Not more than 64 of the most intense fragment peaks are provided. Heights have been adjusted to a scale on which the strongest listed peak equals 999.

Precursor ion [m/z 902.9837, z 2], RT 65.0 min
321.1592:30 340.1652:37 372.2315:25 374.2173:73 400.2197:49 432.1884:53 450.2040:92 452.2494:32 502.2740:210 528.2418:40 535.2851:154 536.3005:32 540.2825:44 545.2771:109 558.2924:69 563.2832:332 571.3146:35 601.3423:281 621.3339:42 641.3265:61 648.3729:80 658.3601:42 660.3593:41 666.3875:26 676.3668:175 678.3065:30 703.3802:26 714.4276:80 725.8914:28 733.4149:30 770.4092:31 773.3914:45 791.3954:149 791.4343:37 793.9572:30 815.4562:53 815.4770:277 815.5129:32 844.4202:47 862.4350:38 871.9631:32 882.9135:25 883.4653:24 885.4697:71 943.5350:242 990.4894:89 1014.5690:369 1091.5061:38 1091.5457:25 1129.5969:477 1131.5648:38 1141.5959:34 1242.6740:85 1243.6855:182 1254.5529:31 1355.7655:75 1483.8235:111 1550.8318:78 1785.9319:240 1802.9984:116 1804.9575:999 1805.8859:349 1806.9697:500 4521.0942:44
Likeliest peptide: YGTQLLDAQTLVQQAR (very high)
PTMs: none; Formula: C78H129N23O26; Theoretical neutral mass: 1803.9479 Da; Precursor mass error: +2.7 ppm; Explained intensity: 65%; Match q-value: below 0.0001; Precursor neutral mass: 1803.953 Da; Order not fixed by the main ion series: Y1-T3, Q14-R16
Peak assignments:
m/z 374.2173: y3
m/z 400.2197: int(GTQL)
m/z 432.1884: b4-H2O
m/z 450.2040: b4
m/z 502.2740: y4
m/z 535.2851: a5
m/z 545.2771: b5-H2O
m/z 563.2832: b5
m/z 601.3423: y5
m/z 648.3729: a6
m/z 658.3601: b6-H2O
m/z 676.3668: b6
m/z 714.4276: y6
m/z 733.4149: y13-H2O(2+)
m/z 773.3914: b7-H2O
m/z 791.3954: b7
m/z 815.4770: y7
m/z 844.4202: b8-H2O
m/z 862.4350: b8
m/z 943.5350: y8
m/z 990.4894: b9
m/z 1014.5690: y9
m/z 1091.5457: b10
m/z 1129.5969: y10
m/z 1242.6740: y11
m/z 1355.7655: y12
m/z 1483.8235: y13
m/z 1804.9575: precursor

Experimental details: Species sampled: Adineta vaga. Sample details: material: whole animal soluble protein extract. Proteins were subjected to digestion with trypsin. Which instrument? timsTOF Pro.